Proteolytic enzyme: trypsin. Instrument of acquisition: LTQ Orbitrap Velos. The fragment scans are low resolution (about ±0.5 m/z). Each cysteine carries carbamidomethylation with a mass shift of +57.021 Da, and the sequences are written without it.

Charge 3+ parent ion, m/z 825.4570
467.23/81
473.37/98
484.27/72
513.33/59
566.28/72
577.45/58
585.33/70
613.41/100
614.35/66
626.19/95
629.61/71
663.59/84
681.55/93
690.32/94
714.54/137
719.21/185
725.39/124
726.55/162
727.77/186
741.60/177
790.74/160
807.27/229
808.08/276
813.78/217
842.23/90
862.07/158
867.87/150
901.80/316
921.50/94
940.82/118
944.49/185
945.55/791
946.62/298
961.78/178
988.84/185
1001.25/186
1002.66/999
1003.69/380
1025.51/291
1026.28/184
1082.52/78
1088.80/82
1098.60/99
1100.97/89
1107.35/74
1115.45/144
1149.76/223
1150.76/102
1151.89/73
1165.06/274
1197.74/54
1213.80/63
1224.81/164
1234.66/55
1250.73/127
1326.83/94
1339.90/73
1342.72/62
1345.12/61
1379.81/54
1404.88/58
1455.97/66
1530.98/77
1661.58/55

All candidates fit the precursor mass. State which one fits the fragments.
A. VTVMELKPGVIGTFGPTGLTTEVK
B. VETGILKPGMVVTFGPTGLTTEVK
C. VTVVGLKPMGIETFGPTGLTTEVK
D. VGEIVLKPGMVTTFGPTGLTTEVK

B, VETGILKPGMVVTFGPTGLTTEVK. Matches among the b and y ions: 14 for A, 20 for B, 14 for C and 14 for D.

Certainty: high
Ions assigned: [(577.45, "y5"), (945.55, "y9"), (473.37, "y9^2"), (1002.66, "y10"), (1149.76, "y11"), (1250.73, "y12"), (626.19, "y12^2"), (725.39, "y14^2"), (790.74, "y15^2"), (867.87, "y17^2"), (613.41, "b6"), (741.60, "b7"), (1224.81, "b12"), (663.59, "b13^2"), (1165.06, "b23^2"), (1455.97, "b14-NH3"), (940.82, "b19-H2O^2"), (1115.45, "b22^2 or y22-NH3^2"), (946.62, "y9 13C"), (1003.69, "y10 13C"), (1150.76, "y11 13C")]